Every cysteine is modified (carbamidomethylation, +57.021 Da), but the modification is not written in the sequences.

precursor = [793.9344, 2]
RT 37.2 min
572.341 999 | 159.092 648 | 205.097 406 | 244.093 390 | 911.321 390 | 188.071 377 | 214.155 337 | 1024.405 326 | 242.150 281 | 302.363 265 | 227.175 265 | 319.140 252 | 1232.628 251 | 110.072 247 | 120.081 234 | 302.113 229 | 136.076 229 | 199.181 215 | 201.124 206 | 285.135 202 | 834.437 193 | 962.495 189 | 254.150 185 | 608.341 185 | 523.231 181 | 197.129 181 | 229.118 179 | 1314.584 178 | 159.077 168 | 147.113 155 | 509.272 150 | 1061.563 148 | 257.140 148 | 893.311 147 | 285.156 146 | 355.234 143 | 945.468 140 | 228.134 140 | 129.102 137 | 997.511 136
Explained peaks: 120.08 is F immonium, 129.10 is y1-H2O, 147.11 is y1, 214.16 is a2, 242.15 is b2, 285.16 is internal LGN, 355.23 is b3, 509.27 is b5-NH3, 572.34 is y5, 608.34 is b6-NH3, 834.44 is y7, 945.47 is y8-NH3, 962.50 is y8, 997.51 is b9-H2O, 1061.56 is y9, 1232.63 is y11
Interpretation: QLLGNVQFDPSQIK
Reliability: 99%
Modifications: none; Formula: C71H115N19O22; Calculated mass: 1585.8464 Da; Precursor mass error: +4.9 ppm; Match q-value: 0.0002; Precursor neutral mass: 1585.854 Da

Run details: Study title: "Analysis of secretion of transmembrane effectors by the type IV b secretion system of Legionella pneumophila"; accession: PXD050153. Species of origin: Legionella pneumophila. The peptides result from digestion with trypsin. Instrument: Q Exactive, HCD.